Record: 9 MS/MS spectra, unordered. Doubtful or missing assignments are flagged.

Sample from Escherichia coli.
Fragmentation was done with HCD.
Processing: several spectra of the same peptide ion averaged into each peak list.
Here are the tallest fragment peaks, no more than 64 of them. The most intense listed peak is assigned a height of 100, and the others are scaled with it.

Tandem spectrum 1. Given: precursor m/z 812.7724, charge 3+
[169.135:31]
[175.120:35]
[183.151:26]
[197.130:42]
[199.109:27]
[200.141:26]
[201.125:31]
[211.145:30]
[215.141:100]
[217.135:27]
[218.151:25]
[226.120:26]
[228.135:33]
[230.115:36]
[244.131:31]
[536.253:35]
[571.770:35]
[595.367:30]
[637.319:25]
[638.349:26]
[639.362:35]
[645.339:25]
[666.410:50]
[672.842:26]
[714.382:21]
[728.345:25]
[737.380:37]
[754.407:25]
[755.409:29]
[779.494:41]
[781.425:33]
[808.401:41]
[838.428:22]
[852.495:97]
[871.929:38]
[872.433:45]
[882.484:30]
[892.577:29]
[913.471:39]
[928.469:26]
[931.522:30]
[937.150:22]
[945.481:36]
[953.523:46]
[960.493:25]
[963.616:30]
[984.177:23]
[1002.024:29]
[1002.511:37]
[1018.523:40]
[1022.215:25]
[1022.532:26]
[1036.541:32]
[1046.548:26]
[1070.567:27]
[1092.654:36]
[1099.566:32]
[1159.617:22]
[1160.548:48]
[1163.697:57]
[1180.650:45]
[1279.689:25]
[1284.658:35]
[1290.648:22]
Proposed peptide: RPM(+15.99)AVGTGSESAIAEALLAHLGLR (prob. 90%)
Formula: C104H178N32O33S
Assigned peaks:
[169.135:31] [none]
[175.120:35] [y_1]
[183.151:26] [none]
[197.130:42] [none]
[199.109:27] [none]
[200.141:26] [none]
[201.125:31] [none]
[211.145:30] [none]
[215.141:100] [none]
[217.135:27] [none]
[218.151:25] [none]
[226.120:26] [none]
[228.135:33] [AVG internal]
[230.115:36] [none]
[244.131:31] [none]
[536.253:35] [b_11-H2O(2+)]
[571.770:35] [b_12-H2O(2+)]
[595.367:30] [y_5]
[637.319:25] [b_13(2+)]
[638.349:26] [none]
[639.362:35] [none]
[645.339:25] [none]
[666.410:50] [y_6]
[672.842:26] [b_14(2+)]
[714.382:21] [none]
[728.345:25] [b_15-H2O(2+)]
[737.380:37] [none]
[754.407:25] [none]
[755.409:29] [none]
[779.494:41] [y_7]
[781.425:33] [none]
[808.401:41] [none]
[838.428:22] [none]
[852.495:97] [none]
[871.929:38] [none]
[872.433:45] [none]
[882.484:30] [none]
[892.577:29] [y_8]
[913.471:39] [none]
[928.469:26] [none]
[931.522:30] [none]
[937.150:22] [none]
[945.481:36] [none]
[953.523:46] [none]
[960.493:25] [none]
[963.616:30] [y_9]
[984.177:23] [none]
[1002.024:29] [none]
[1002.511:37] [none]
[1018.523:40] [none]
[1022.215:25] [none]
[1022.532:26] [none]
[1036.541:32] [none]
[1046.548:26] [b_21(2+)]
[1070.567:27] [none]
[1092.654:36] [y_10]
[1099.566:32] [none]
[1159.617:22] [none]
[1160.548:48] [b_12]
[1163.697:57] [y_11]
[1180.650:45] [none]
[1279.689:25] [none]
[1284.658:35] [none]
[1290.648:22] [none]

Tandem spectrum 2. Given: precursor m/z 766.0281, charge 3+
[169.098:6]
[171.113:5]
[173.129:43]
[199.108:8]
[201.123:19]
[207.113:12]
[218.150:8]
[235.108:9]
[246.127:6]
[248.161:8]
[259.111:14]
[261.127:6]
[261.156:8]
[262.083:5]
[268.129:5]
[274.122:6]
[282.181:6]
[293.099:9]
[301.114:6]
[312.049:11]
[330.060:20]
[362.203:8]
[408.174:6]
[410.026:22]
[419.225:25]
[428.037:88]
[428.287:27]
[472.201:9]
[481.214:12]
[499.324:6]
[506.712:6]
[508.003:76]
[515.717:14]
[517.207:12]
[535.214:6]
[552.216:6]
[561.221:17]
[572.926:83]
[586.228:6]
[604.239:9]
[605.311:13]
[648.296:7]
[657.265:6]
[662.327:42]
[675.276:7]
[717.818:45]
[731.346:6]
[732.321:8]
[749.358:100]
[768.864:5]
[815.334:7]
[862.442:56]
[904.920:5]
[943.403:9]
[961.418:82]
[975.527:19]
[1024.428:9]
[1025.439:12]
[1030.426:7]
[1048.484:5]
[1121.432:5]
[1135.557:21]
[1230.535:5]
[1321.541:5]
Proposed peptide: SLPTSC(+57.02)ASAGTQC(+57.02)LISGWGNTK (prob. 90%)
Formula: C95H154N28O34S2
Assigned peaks:
[169.098:6] [none]
[171.113:5] [none]
[173.129:43] [a_2]
[199.108:8] [none]
[201.123:19] [b_2]
[207.113:12] [none]
[218.150:8] [none]
[235.108:9] [none]
[246.127:6] [none]
[248.161:8] [y_2]
[259.111:14] [none]
[261.127:6] [none]
[261.156:8] [none]
[262.083:5] [none]
[268.129:5] [none]
[274.122:6] [none]
[282.181:6] [none]
[293.099:9] [none]
[301.114:6] [none]
[312.049:11] [none]
[330.060:20] [none]
[362.203:8] [y_3]
[408.174:6] [none]
[410.026:22] [none]
[419.225:25] [y_4]
[428.037:88] [none]
[428.287:27] [none]
[472.201:9] [none]
[481.214:12] [none]
[499.324:6] [none]
[506.712:6] [none]
[508.003:76] [none]
[515.717:14] [none]
[517.207:12] [PTSC(+57.02)A internal]
[535.214:6] [none]
[552.216:6] [none]
[561.221:17] [none]
[572.926:83] [none]
[586.228:6] [none]
[604.239:9] [PTSC(+57.02)AS internal]
[605.311:13] [none]
[648.296:7] [none]
[657.265:6] [none]
[662.327:42] [y_6]
[675.276:7] [none]
[717.818:45] [none]
[731.346:6] [y_7-H2O]
[732.321:8] [none]
[749.358:100] [y_7]
[768.864:5] [none]
[815.334:7] [none]
[862.442:56] [y_8]
[904.920:5] [none]
[943.403:9] [none]
[961.418:82] [none]
[975.527:19] [y_9]
[1024.428:9] [none]
[1025.439:12] [none]
[1030.426:7] [none]
[1048.484:5] [y_20(2+)]
[1121.432:5] [none]
[1135.557:21] [y_10]
[1230.535:5] [none]
[1321.541:5] [b_13]

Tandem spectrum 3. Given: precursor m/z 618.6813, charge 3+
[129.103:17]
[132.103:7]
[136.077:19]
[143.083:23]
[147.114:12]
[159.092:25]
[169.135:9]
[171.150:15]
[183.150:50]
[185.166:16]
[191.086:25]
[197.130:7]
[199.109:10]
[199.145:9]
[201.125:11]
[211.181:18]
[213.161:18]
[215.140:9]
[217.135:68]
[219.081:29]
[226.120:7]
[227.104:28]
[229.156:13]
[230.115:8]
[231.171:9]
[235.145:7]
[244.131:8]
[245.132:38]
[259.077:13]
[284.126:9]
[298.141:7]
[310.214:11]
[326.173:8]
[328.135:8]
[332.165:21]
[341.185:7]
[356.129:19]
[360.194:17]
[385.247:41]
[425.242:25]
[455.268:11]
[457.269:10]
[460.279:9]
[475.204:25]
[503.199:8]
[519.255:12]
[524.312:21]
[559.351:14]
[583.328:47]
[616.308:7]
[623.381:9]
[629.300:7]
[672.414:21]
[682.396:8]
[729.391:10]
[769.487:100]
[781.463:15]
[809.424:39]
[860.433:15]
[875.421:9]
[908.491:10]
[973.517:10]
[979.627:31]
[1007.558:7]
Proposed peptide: SMLLDSVEPLPLVDVVK (prob. 99%)
Formula: C84H144N18O26S
Assigned peaks:
[129.103:17] [y_1-H2O]
[132.103:7] [none]
[136.077:19] [none]
[143.083:23] [none]
[147.114:12] [y_1]
[159.092:25] [none]
[169.135:9] [none]
[171.150:15] [none]
[183.150:50] [none]
[185.166:16] [none]
[191.086:25] [a_2]
[197.130:7] [none]
[199.109:10] [none]
[199.145:9] [none]
[201.125:11] [none]
[211.181:18] [none]
[213.161:18] [none]
[215.140:9] [none]
[217.135:68] [none]
[219.081:29] [b_2]
[226.120:7] [none]
[227.104:28] [none]
[229.156:13] [y_2-NH3]
[230.115:8] [none]
[231.171:9] [none]
[235.145:7] [none]
[244.131:8] [none]
[245.132:38] [none]
[259.077:13] [none]
[284.126:9] [none]
[298.141:7] [none]
[310.214:11] [PLV internal]
[326.173:8] [VEP internal]
[328.135:8] [none]
[332.165:21] [b_3]
[341.185:7] [none]
[356.129:19] [none]
[360.194:17] [none]
[385.247:41] [y_7(2+)]
[425.242:25] [PLVD internal]
[455.268:11] [none]
[457.269:10] [none]
[460.279:9] [y_4]
[475.204:25] [none]
[503.199:8] [none]
[519.255:12] [none]
[524.312:21] [PLVDV internal]
[559.351:14] [y_5]
[583.328:47] [none]
[616.308:7] [none]
[623.381:9] [PLVDVV internal]
[629.300:7] [b_6-H2O]
[672.414:21] [none]
[682.396:8] [none]
[729.391:10] [none]
[769.487:100] [y_7]
[781.463:15] [none]
[809.424:39] [none]
[860.433:15] [none]
[875.421:9] [b_8]
[908.491:10] [none]
[973.517:10] [none]
[979.627:31] [y_9]
[1007.558:7] [none]

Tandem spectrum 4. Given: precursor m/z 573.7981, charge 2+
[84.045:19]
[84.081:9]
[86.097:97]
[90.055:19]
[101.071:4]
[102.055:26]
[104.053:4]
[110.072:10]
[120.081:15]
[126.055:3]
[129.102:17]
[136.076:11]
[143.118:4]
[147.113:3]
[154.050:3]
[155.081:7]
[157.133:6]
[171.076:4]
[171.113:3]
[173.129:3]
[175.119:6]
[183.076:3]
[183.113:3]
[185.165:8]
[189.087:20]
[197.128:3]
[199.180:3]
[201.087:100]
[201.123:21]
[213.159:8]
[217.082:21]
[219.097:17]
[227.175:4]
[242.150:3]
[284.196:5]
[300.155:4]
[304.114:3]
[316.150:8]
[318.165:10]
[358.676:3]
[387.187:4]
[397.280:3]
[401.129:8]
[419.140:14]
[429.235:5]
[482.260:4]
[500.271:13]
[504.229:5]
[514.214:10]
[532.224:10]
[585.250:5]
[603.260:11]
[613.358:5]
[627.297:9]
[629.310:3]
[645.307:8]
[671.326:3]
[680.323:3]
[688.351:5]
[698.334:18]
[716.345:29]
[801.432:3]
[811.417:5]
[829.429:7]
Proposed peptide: SESDILAIVEA (prob. 99%)
Formula: C49H83N11O20
Assigned peaks:
[84.045:19] [imm(E-H2O)]
[84.081:9] [none]
[86.097:97] [imm(L/I)]
[90.055:19] [y_1]
[101.071:4] [none]
[102.055:26] [imm(E)]
[104.053:4] [none]
[110.072:10] [none]
[120.081:15] [none]
[126.055:3] [none]
[129.102:17] [none]
[136.076:11] [none]
[143.118:4] [none]
[147.113:3] [none]
[154.050:3] [none]
[155.081:7] [none]
[157.133:6] [none]
[171.076:4] [none]
[171.113:3] [none]
[173.129:3] [none]
[175.119:6] [none]
[183.076:3] [none]
[183.113:3] [none]
[185.165:8] [IV-CO internal]
[189.087:20] [a_2]
[197.128:3] [none]
[199.180:3] [IL-CO internal]
[201.087:100] [y_2-H2O]
[201.123:21] [none]
[213.159:8] [IV internal]
[217.082:21] [b_2]
[219.097:17] [y_2]
[227.175:4] [IL internal]
[242.150:3] [none]
[284.196:5] [AIV internal]
[300.155:4] [y_3-H2O]
[304.114:3] [b_3]
[316.150:8] [SDI internal]
[318.165:10] [y_3]
[358.676:3] [none]
[387.187:4] [none]
[397.280:3] [LAIV internal]
[401.129:8] [b_4-H2O]
[419.140:14] [b_4]
[429.235:5] [SDIL internal]
[482.260:4] [none]
[500.271:13] [none]
[504.229:5] [a_5]
[514.214:10] [b_5-H2O]
[532.224:10] [b_5]
[585.250:5] [none]
[603.260:11] [none]
[613.358:5] [none]
[627.297:9] [b_6-H2O]
[629.310:3] [none]
[645.307:8] [b_6]
[671.326:3] [none]
[680.323:3] [none]
[688.351:5] [a_7]
[698.334:18] [b_7-H2O]
[716.345:29] [b_7]
[801.432:3] [a_8]
[811.417:5] [b_8-H2O]
[829.429:7] [b_8]

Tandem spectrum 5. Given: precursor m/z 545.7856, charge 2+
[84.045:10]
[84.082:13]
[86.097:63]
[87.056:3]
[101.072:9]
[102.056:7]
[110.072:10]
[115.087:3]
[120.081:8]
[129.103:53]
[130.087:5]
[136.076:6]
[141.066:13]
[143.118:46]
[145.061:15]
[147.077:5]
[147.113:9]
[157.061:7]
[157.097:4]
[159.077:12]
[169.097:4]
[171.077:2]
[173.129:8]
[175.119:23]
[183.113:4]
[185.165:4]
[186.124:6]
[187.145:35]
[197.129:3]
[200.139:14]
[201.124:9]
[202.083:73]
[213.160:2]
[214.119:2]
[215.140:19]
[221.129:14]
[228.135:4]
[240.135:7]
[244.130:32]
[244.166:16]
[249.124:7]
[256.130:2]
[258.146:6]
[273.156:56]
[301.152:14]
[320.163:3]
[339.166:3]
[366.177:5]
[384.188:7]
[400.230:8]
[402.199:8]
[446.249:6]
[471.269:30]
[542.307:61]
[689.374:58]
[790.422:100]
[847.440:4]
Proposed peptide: SGGVTFAARPQ (prob. 99%)
Formula: C47H75N15O15
Assigned peaks:
[84.045:10] [imm(Q-NH3)]
[84.082:13] [none]
[86.097:63] [none]
[87.056:3] [none]
[101.072:9] [imm(Q)]
[102.056:7] [none]
[110.072:10] [none]
[115.087:3] [none]
[120.081:8] [imm(F)]
[129.103:53] [GV-CO internal]
[130.087:5] [none]
[136.076:6] [none]
[141.066:13] [none]
[143.118:46] [none]
[145.061:15] [b_2]
[147.077:5] [y_1]
[147.113:9] [none]
[157.061:7] [none]
[157.097:4] [GV internal]
[159.077:12] [none]
[169.097:4] [none]
[171.077:2] [none]
[173.129:8] [VT-CO internal]
[175.119:23] [none]
[183.113:4] [VT-H2O internal]
[185.165:4] [none]
[186.124:6] [none]
[187.145:35] [none]
[197.129:3] [none]
[200.139:14] [none]
[201.124:9] [VT internal]
[202.083:73] [b_3]
[213.160:2] [none]
[214.119:2] [GGV internal]
[215.140:19] [none]
[221.129:14] [TF-CO internal]
[228.135:4] [none]
[240.135:7] [GVT-H2O internal]
[244.130:32] [y_2]
[244.166:16] [none]
[249.124:7] [TF internal]
[256.130:2] [none]
[258.146:6] [GVT internal]
[273.156:56] [a_4]
[301.152:14] [b_4]
[320.163:3] [TFA internal]
[339.166:3] [none]
[366.177:5] [none]
[384.188:7] [b_5-H2O]
[400.230:8] [y_3]
[402.199:8] [b_5]
[446.249:6] [FAAR internal]
[471.269:30] [y_4]
[542.307:61] [y_5]
[689.374:58] [y_6]
[790.422:100] [y_7]
[847.440:4] [b_9]

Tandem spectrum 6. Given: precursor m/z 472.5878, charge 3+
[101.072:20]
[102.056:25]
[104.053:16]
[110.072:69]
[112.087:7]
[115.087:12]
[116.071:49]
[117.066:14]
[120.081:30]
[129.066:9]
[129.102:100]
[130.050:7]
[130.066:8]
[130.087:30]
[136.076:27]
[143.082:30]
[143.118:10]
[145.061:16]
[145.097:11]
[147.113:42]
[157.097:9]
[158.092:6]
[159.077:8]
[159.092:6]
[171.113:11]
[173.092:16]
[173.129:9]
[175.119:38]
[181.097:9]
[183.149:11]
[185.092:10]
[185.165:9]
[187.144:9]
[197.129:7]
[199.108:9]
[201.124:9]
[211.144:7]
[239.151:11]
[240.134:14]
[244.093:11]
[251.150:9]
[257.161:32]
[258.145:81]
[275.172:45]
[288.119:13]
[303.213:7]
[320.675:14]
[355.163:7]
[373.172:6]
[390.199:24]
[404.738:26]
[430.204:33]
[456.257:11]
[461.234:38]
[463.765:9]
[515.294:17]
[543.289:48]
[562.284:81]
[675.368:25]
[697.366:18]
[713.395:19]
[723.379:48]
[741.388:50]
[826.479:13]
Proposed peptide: SGERLPTLTADQK (prob. 99%)
Formula: C59H102N18O22
Assigned peaks:
[101.072:20] [imm(Q)]
[102.056:25] [imm(E)]
[104.053:16] [none]
[110.072:69] [none]
[112.087:7] [imm(R-NH3)]
[115.087:12] [none]
[116.071:49] [none]
[117.066:14] [a_2]
[120.081:30] [none]
[129.066:9] [none]
[129.102:100] [y_1-H2O]
[130.050:7] [none]
[130.066:8] [none]
[130.087:30] [y_1-NH3]
[136.076:27] [none]
[143.082:30] [none]
[143.118:10] [none]
[145.061:16] [b_2]
[145.097:11] [TA-CO internal]
[147.113:42] [y_1]
[157.097:9] [none]
[158.092:6] [none]
[159.077:8] [none]
[159.092:6] [none]
[171.113:11] [PT-CO internal]
[173.092:16] [TA internal]
[173.129:9] [none]
[175.119:38] [none]
[181.097:9] [PT-H2O internal]
[183.149:11] [LP-CO internal]
[185.092:10] [none]
[185.165:9] [none]
[187.144:9] [none]
[197.129:7] [none]
[199.108:9] [PT internal]
[201.124:9] [none]
[211.144:7] [LP internal]
[239.151:11] [none]
[240.134:14] [none]
[244.093:11] [DQ internal]
[251.150:9] [none]
[257.161:32] [y_2-H2O]
[258.145:81] [y_2-NH3]
[275.172:45] [y_2]
[288.119:13] [TAD internal]
[303.213:7] [none]
[320.675:14] [b_6(2+)]
[355.163:7] [none]
[373.172:6] [y_3-NH3]
[390.199:24] [y_3]
[404.738:26] [none]
[430.204:33] [b_4]
[456.257:11] [GERL internal]
[461.234:38] [y_4]
[463.765:9] [none]
[515.294:17] [a_5]
[543.289:48] [b_5]
[562.284:81] [y_5]
[675.368:25] [y_6]
[697.366:18] [none]
[713.395:19] [a_7]
[723.379:48] [b_7-H2O]
[741.388:50] [b_7]
[826.479:13] [none]

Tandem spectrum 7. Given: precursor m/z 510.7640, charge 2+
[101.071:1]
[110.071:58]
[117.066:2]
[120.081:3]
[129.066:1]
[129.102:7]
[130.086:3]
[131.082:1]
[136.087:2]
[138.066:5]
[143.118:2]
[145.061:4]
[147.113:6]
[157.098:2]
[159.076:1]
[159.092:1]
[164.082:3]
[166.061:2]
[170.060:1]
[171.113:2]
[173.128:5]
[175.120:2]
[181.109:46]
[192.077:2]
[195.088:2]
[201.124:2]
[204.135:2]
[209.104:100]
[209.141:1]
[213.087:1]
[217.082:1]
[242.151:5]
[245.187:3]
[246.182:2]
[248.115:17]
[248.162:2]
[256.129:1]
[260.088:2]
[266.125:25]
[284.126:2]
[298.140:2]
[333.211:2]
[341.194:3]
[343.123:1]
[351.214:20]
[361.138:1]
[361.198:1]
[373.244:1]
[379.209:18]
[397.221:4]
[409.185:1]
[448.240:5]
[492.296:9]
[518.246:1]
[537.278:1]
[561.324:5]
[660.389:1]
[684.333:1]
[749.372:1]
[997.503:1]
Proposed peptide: SGDTVLN(+0.98)SVK (prob. 90%)
Formula: C42H73N11O18
Assigned peaks:
[101.071:1] [none]
[110.071:58] [none]
[117.066:2] [a_2]
[120.081:3] [none]
[129.066:1] [none]
[129.102:7] [y_1-H2O]
[130.086:3] [y_1-NH3]
[131.082:1] [none]
[136.087:2] [none]
[138.066:5] [none]
[143.118:2] [none]
[145.061:4] [b_2]
[147.113:6] [y_1]
[157.098:2] [none]
[159.076:1] [none]
[159.092:1] [none]
[164.082:3] [none]
[166.061:2] [none]
[170.060:1] [none]
[171.113:2] [none]
[173.128:5] [none]
[175.120:2] [none]
[181.109:46] [none]
[192.077:2] [none]
[195.088:2] [none]
[201.124:2] [none]
[204.135:2] [none]
[209.104:100] [none]
[209.141:1] [none]
[213.087:1] [none]
[217.082:1] [none]
[242.151:5] [none]
[245.187:3] [none]
[246.182:2] [y_2]
[248.115:17] [none]
[248.162:2] [none]
[256.129:1] [none]
[260.088:2] [b_3]
[266.125:25] [none]
[284.126:2] [none]
[298.140:2] [none]
[333.211:2] [y_3]
[341.194:3] [none]
[343.123:1] [b_4-H2O]
[351.214:20] [none]
[361.138:1] [b_4]
[361.198:1] [none]
[373.244:1] [none]
[379.209:18] [none]
[397.221:4] [none]
[409.185:1] [none]
[448.240:5] [y_4]
[492.296:9] [none]
[518.246:1] [none]
[537.278:1] [none]
[561.324:5] [y_5]
[660.389:1] [y_6]
[684.333:1] [none]
[749.372:1] [none]
[997.503:1] [none]

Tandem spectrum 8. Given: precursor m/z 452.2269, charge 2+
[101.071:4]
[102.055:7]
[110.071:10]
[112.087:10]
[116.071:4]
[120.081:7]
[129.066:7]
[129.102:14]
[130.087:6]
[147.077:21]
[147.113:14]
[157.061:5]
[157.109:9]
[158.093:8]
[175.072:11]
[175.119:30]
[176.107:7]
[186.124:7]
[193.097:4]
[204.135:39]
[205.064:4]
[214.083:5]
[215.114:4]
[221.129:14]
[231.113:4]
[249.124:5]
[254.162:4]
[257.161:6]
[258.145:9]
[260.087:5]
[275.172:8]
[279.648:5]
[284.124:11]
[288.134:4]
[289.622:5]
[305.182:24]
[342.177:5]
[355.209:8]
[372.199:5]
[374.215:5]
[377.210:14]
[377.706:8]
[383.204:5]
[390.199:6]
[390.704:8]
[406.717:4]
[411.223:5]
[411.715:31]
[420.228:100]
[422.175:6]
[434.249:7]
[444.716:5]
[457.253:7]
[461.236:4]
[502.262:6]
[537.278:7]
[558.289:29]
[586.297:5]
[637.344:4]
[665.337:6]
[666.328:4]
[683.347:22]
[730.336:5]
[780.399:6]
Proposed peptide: RPEM(+15.99)AQR (prob. 90%)
Formula: C35H62N14O12S
Assigned peaks:
[101.071:4] [imm(Q)]
[102.055:7] [imm(E)]
[110.071:10] [none]
[112.087:10] [imm(R-NH3)]
[116.071:4] [none]
[120.081:7] [none]
[129.066:7] [none]
[129.102:14] [none]
[130.087:6] [none]
[147.077:21] [none]
[147.113:14] [none]
[157.061:5] [none]
[157.109:9] [y_1-H2O]
[158.093:8] [y_1-NH3]
[175.072:11] [none]
[175.119:30] [y_1]
[176.107:7] [none]
[186.124:7] [none]
[193.097:4] [none]
[204.135:39] [none]
[205.064:4] [none]
[214.083:5] [none]
[215.114:4] [none]
[221.129:14] [none]
[231.113:4] [none]
[249.124:5] [none]
[254.162:4] [b_2]
[257.161:6] [none]
[258.145:9] [none]
[260.087:5] [none]
[275.172:8] [none]
[279.648:5] [none]
[284.124:11] [none]
[288.134:4] [none]
[289.622:5] [none]
[305.182:24] [none]
[342.177:5] [none]
[355.209:8] [a_3]
[372.199:5] [none]
[374.215:5] [y_3]
[377.210:14] [none]
[377.706:8] [none]
[383.204:5] [b_3]
[390.199:6] [none]
[390.704:8] [none]
[406.717:4] [none]
[411.223:5] [none]
[411.715:31] [none]
[420.228:100] [precursor-CH4SO(2+)]
[422.175:6] [none]
[434.249:7] [none]
[444.716:5] [none]
[457.253:7] [y_4-CH4SO]
[461.236:4] [none]
[502.262:6] [none]
[537.278:7] [b_5-CH4SO]
[558.289:29] [none]
[586.297:5] [y_5-CH4SO]
[637.344:4] [none]
[665.337:6] [b_6-CH4SO]
[666.328:4] [none]
[683.347:22] [y_6-CH4SO]
[730.336:5] [y_6-NH3]
[780.399:6] [none]

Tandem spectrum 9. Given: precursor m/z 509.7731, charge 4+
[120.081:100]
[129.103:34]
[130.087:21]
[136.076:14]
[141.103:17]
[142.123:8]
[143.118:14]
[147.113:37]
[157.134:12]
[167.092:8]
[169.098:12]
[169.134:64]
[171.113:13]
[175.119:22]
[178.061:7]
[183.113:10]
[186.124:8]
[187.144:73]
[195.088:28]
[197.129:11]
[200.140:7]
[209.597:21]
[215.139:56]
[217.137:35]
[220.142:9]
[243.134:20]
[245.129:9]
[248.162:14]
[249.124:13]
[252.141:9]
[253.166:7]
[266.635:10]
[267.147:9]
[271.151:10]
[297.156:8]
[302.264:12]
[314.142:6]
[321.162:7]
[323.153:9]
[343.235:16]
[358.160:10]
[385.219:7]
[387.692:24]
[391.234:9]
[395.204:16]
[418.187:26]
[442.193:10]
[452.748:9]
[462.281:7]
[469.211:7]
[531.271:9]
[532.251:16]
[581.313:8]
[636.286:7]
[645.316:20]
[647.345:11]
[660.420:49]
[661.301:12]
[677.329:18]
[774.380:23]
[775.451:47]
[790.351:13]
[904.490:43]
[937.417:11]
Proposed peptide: RNM(+15.99)INVALNN(+0.98)GTLQHPVK (prob. 70%); RNM(+15.99)INVALN(+0.98)NGTLQHPVK (prob. 20%)
Assigned peaks for the leading candidate:
[120.081:100] [none]
[129.103:34] [y_1-H2O]
[130.087:21] [y_1-NH3]
[136.076:14] [none]
[141.103:17] [none]
[142.123:8] [none]
[143.118:14] [none]
[147.113:37] [y_1]
[157.134:12] [none]
[167.092:8] [none]
[169.098:12] [none]
[169.134:64] [none]
[171.113:13] [none]
[175.119:22] [none]
[178.061:7] [none]
[183.113:10] [none]
[186.124:8] [none]
[187.144:73] [none]
[195.088:28] [none]
[197.129:11] [none]
[200.140:7] [none]
[209.597:21] [b_3(2+)]
[215.139:56] [none]
[217.137:35] [none]
[220.142:9] [none]
[243.134:20] [none]
[245.129:9] [none]
[248.162:14] [none]
[249.124:13] [none]
[252.141:9] [none]
[253.166:7] [none]
[266.635:10] [none]
[267.147:9] [none]
[271.151:10] [b_2]
[297.156:8] [none]
[302.264:12] [none]
[314.142:6] [none]
[321.162:7] [none]
[323.153:9] [none]
[343.235:16] [y_3]
[358.160:10] [none]
[385.219:7] [none]
[387.692:24] [none]
[391.234:9] [none]
[395.204:16] [none]
[418.187:26] [b_3]
[442.193:10] [none]
[452.748:9] [none]
[462.281:7] [y_4-H2O]
[469.211:7] [none]
[531.271:9] [b_4]
[532.251:16] [none]
[581.313:8] [b_5-CH4SO]
[636.286:7] [none]
[645.316:20] [b_5]
[647.345:11] [none]
[660.420:49] [none]
[661.301:12] [none]
[677.329:18] [none]
[774.380:23] [none]
[775.451:47] [none]
[790.351:13] [none]
[904.490:43] [none]
[937.417:11] [none]